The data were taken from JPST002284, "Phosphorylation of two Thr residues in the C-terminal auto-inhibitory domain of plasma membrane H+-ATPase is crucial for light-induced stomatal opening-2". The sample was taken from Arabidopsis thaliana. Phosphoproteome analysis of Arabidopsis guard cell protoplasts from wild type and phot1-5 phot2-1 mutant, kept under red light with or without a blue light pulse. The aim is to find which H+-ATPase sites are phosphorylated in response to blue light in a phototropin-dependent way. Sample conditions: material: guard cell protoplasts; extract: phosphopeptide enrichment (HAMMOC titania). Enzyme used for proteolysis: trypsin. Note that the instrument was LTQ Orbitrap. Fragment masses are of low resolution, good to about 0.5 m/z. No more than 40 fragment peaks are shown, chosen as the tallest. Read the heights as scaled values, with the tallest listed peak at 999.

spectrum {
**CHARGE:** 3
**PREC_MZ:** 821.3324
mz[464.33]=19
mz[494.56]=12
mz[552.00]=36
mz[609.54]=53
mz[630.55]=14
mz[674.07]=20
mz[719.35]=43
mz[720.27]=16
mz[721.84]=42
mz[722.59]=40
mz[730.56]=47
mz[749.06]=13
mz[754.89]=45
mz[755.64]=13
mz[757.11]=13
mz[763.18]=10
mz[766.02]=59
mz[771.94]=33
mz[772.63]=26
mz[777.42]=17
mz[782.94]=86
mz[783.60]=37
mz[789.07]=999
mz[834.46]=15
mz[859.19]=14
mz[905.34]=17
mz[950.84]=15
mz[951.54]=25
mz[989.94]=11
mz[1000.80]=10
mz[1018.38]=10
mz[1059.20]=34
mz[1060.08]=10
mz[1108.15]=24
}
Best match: AEGKENSRDDDELADAS[Phospho]DSETK (confidence 0.85); else AEGKENSRDDDELADASDS[Phospho]ETK (confidence 0.10)
The doubt is over which residue is modified.
Mods: phosphorylation on S17; Elemental formula: C92H149N28O49P; Monoisotopic mass: 2460.9766 Da; Error: -0.5 ppm; Bond coverage: 7 of 21
Fragment ions, assuming the first: [(754.89, "y(20) 3+"), (552.00, "b(10) 2+"), (609.54, "b(11) 2+"), (674.07, "b(12) 2+"), (730.56, "b(13) 2+"), (766.02, "b(14) 2+"), (1108.15, "b(20) 2+"), (719.35, "y(7)-H3PO4"), (1059.20, "b(20)-H3PO4 2+"), (789.07, "parent-H3PO4 3+"), (720.27, "y(7)-H3PO4 iso1")]